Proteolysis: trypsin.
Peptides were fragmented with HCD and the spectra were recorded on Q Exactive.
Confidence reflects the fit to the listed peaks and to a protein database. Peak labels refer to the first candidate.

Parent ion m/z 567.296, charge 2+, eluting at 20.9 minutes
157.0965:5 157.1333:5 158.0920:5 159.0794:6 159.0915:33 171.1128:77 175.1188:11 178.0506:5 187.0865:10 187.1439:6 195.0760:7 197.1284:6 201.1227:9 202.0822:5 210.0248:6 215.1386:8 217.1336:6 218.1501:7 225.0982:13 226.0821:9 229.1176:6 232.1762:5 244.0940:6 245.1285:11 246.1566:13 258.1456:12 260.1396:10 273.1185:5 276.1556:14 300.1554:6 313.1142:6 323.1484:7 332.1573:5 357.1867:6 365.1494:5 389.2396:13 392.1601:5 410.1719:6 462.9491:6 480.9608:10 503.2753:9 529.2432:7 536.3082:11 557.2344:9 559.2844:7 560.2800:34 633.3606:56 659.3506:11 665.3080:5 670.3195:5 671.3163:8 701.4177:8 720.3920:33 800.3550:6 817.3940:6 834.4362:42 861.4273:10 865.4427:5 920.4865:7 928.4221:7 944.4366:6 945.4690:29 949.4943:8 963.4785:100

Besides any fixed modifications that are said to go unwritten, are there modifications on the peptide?
No, none to report.

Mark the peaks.
276.1556 is y2+ +EK; 389.2396 is y3+ +L; 536.3082 is y4+ +F; 633.3606 is y5+ +P; 720.3920 is y6+ +S; 834.4362 is y7+ +N; 963.4785 is y8+ +E; 171.1128 is b2+ +AV; 300.1554 is b3+ +E; 258.1456 is y2-H2O+; 945.4690 is y8-H2O+; 201.1227 is int. VE-CO; 202.0822 is int. NS; 217.1336 is int. PF-CO; 226.0821 is int. EN-H2O; 229.1176 is int. VE; 244.0940 is int. EN; 245.1285 is int. PF

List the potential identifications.
AVENSPFLEK
Probability correct: 99%

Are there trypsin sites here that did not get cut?
There are none.

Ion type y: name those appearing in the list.
y2, y3, y4, y5, y6, y7 and y8.